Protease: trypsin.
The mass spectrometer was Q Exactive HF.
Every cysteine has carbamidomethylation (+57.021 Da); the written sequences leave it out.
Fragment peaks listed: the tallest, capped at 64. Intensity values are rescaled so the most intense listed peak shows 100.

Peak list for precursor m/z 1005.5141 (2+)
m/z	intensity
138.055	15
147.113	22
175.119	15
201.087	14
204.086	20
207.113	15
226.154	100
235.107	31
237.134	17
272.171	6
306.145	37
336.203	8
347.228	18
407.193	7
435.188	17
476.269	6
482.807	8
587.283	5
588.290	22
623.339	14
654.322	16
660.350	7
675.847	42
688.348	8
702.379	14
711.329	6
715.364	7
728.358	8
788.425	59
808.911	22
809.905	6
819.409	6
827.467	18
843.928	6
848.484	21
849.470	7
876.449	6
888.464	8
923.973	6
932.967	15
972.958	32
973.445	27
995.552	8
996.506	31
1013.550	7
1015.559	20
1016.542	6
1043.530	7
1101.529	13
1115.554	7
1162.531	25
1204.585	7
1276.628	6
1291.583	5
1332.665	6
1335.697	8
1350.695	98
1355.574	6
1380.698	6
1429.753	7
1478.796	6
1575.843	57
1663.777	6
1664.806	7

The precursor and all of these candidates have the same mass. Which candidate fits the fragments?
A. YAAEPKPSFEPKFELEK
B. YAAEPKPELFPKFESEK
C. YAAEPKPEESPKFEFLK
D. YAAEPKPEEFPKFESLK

(D)
Matched fragment ions of the b and y series: 11 for A, 11 for B, 12 for C and 18 for D.

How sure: almost certain, 99%
Ions assigned:
* 147.113 = y1
* 347.228 = y3
* 476.269 = y4
* 623.339 = y5
* 848.484 = y7
* 995.552 = y8
* 1350.695 = y11
* 675.847 = y11²⁺
* 1478.796 = y12
* 1575.843 = y13
* 788.425 = y13²⁺
* 888.464 = y15²⁺
* 923.973 = y16²⁺
* 235.107 = b2
* 306.145 = b3
* 435.188 = b4
* 1162.531 = b10
* 1663.777 = b14
* 1332.665 = y11-H2O
* 843.928 = y14-H2O²⁺
* 207.113 = a2
* 407.193 = a4
* 996.506 = prec-H2O²⁺
* 201.087 = int. AE
* 226.154 = int. PK
* 702.379 = int. PKFESL
* 728.358 = int. PKPEEF